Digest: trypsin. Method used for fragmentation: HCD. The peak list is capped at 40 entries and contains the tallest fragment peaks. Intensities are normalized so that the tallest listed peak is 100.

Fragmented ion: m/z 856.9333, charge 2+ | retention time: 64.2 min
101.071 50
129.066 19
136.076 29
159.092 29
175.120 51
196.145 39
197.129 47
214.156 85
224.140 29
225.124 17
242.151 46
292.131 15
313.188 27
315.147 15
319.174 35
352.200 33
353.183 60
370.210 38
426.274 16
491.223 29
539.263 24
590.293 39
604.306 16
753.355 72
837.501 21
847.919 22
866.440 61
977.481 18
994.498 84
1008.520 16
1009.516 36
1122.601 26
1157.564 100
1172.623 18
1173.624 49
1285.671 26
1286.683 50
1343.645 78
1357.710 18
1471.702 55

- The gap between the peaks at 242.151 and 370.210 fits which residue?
  The spacing comes out at 128.059. That corresponds to glutamine (Q), residue mass 128.059.

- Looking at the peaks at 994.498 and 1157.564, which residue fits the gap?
  They sit 163.066 apart, and that matches tyrosine (Y) (residue mass 163.063).

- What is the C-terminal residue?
  Arginine, i.e. R.

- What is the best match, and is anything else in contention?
  QIQWYQLYVNSDR [0.90]

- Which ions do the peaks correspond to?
  175.120 (y1), 491.223 (y4), 590.293 (y5), 753.355 (y6), 866.440 (y7), 994.498 (y8), 1157.564 (y9), 1343.645 (y10), 1471.702 (y11), 242.151 (b2), 370.210 (b3), 977.481 (y8-NH3), 224.140 (b2-H2O), 225.124 (b2-NH3), 352.200 (b3-H2O), 353.183 (b3-NH3), 539.263 (b4-NH3), 101.071 (a1), 214.156 (a2), 847.919 (p-H2O^2), 292.131 (internal YQ), 315.147 (internal QW), 136.076 (Y immonium), 159.092 (W immonium)

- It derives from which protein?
  L-lactate dehydrogenase (cytochrome) (CYB2, P00175), residues 327 to 339.

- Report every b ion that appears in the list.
  b2 and b3.

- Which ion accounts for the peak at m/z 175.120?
  It is y1 at m/z 175.120: the last residue (R), charge 1+.

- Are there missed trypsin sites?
  No, none.